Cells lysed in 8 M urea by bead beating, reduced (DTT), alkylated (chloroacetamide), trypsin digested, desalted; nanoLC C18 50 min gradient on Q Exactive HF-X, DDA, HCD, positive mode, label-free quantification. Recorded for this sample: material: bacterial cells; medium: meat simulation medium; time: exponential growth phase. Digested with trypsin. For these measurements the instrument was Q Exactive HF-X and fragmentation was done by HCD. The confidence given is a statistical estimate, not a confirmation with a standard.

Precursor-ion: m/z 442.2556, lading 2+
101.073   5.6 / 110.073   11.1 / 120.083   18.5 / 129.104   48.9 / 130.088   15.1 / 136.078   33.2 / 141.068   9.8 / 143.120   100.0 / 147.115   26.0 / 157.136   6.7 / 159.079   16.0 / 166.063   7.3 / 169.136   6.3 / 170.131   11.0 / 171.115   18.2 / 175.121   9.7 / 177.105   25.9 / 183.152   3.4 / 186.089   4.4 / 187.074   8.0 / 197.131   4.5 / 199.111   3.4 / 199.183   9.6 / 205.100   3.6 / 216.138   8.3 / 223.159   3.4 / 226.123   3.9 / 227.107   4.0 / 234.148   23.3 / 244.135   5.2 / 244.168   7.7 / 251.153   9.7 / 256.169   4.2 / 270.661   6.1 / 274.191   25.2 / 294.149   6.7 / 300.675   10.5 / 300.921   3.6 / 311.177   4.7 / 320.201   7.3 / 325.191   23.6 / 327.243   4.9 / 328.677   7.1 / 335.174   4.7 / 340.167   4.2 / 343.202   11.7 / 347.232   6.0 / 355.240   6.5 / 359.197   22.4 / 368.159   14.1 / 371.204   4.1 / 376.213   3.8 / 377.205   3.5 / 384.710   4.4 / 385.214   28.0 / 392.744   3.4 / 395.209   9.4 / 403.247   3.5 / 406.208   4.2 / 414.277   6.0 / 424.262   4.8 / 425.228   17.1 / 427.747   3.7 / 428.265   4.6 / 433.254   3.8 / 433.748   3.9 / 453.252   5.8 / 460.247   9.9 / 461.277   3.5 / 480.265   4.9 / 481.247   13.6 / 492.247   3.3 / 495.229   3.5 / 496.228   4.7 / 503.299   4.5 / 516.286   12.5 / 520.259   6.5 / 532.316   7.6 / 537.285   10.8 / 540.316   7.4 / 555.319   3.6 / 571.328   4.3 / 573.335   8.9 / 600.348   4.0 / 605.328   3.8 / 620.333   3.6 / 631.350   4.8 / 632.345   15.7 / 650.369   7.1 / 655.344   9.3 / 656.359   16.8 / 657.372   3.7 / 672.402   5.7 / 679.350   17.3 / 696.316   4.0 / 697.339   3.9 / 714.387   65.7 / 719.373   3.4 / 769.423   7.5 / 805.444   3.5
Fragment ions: 147.115 = y1 +K | 359.197 = y3 +PD | 460.247 = y4 +T | 573.335 = y5 +L | 672.402 = y6 +V | 311.177 = b3 +NPV | 424.262 = b4 +L | 129.104 = y1-H2O | 130.088 = y1-NH3 | 244.135 = y2-H2O | 555.319 = y5-H2O | 294.149 = b3-NH3 | 433.254 = prec-H2O(2+)
Proposed sequence: NPVLTPDK
Posterior probability: 0.90
Mods: none
Mass error: +17.6 ppm
Share of listed intensity explained: 16%
Bonds covered: 5 of 7
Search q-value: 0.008
Observed mass: 882.497 Da
Residues the ladder does not order: N1-P2, P6-D7